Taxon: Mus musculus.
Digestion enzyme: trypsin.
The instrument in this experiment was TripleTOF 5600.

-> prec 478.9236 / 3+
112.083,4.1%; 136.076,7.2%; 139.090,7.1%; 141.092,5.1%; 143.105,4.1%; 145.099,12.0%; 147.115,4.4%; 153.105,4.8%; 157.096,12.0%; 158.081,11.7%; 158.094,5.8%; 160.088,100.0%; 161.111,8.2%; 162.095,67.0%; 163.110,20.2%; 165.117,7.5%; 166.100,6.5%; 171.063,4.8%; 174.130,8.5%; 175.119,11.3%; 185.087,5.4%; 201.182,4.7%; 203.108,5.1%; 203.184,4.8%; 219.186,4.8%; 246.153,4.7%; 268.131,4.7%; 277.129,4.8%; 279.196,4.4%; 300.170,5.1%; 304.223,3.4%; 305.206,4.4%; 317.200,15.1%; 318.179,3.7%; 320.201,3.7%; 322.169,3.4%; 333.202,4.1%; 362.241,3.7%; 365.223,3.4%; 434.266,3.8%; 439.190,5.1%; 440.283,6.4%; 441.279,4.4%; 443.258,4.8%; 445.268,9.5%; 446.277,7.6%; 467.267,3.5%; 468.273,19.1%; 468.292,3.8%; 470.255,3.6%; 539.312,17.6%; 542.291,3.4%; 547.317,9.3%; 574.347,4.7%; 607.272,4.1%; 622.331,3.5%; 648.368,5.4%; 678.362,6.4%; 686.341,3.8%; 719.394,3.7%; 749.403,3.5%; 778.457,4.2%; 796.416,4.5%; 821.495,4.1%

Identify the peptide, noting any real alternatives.
[iTRAQ8plex]-YAM[Oxidation]TTTLSAR (confidence 0.99)

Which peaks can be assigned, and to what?
y1 (175.119), y2 (246.153), y4 (446.277), y5 (547.317), y6 (648.368), y7 (749.403), b1 (468.273), b2 (539.312), b3 (686.341), y1-NH3 (158.094), a1 (440.283), immonium Y (136.076)

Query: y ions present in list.
y1, y2, y4, y5, y6 and y7.